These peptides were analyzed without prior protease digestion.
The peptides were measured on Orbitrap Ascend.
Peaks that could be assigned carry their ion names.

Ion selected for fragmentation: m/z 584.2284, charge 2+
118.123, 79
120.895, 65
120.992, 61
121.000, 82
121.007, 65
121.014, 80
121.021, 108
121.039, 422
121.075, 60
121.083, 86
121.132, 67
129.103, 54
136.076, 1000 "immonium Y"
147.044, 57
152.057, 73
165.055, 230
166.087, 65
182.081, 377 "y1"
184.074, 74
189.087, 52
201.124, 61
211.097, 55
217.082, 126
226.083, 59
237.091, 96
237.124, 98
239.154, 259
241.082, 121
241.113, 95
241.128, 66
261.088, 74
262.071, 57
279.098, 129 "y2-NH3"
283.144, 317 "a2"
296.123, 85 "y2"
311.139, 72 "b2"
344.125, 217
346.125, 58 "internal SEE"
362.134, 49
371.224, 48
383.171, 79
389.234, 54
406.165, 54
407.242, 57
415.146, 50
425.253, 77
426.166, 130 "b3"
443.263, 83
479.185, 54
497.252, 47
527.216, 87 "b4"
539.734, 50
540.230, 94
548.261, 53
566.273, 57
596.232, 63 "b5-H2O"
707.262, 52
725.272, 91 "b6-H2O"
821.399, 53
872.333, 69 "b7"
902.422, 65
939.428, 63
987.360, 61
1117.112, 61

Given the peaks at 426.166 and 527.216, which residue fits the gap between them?
Measured gap 101.050 versus residue mass 101.048: a match to threonine (T).

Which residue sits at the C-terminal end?
That is tyrosine (Y).

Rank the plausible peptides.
{"FYDTSEENY": "almost certain, 99%"}

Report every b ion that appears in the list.
b2, b3, b4 and b7.

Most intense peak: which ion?
That's immonium Y at m/z 136.076, in other words the immonium ion of tyrosine.

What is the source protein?
Cell division cycle 5-like protein (CDC5L, Q99459), residues 224 to 232.

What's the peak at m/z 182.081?
Ion y1 is the peak at m/z 182.081: the last residue (Y), charge 1+.